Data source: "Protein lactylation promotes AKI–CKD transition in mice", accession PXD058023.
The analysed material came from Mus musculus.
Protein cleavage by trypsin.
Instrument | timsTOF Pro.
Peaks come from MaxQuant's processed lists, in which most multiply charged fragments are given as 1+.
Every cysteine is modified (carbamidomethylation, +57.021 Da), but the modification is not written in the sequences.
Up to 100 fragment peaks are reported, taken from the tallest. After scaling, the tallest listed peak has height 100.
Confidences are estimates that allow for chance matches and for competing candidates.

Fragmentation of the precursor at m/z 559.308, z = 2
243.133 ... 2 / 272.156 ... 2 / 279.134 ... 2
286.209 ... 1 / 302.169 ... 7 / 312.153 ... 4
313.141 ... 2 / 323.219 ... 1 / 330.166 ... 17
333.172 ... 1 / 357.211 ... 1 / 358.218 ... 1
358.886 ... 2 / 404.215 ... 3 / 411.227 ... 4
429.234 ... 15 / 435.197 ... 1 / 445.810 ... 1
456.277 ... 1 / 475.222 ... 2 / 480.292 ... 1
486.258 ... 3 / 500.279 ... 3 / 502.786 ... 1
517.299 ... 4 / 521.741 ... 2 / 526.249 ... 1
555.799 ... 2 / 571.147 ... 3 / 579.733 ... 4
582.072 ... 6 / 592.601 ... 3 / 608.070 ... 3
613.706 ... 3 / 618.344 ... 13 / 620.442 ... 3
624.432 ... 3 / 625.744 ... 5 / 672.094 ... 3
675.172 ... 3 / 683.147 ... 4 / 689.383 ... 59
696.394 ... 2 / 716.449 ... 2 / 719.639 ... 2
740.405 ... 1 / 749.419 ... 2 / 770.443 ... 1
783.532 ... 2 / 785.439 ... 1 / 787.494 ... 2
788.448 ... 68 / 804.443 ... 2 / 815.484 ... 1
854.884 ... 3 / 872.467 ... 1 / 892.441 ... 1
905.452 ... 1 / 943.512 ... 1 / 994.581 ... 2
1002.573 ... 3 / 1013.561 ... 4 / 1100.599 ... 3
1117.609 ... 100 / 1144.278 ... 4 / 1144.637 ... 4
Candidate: DK(+86.04)VATLAEGK
Confidence in the match: 90%
PTMs: hydroxyisobutyrylation on K2; Share of listed intensity explained: 75%; Bond coverage: 8 of 9; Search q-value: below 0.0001; Source protein: ADP-ribosylation factor GTPase-activating protein 1 (Arfgap1, Q9EPJ9); Precursor neutral mass: 1116.601 Da; Order taken from the database: E8-G9
Fragment matches:
  302.169 a2
  312.153 b2-H2O
  313.141 b2-NH3
  330.166 b2
  333.172 y3
  357.211 int(ATLA)
  404.215 y4
  411.227 b3-H2O
  429.234 b3
  486.258 b9^2
  500.279 b4
  517.299 y5
  618.344 y6
  689.383 y7
  696.394 b6-H2O
  770.443 y8-H2O
  785.439 b7
  788.448 y8
  1002.573 y9
  1117.609 precursor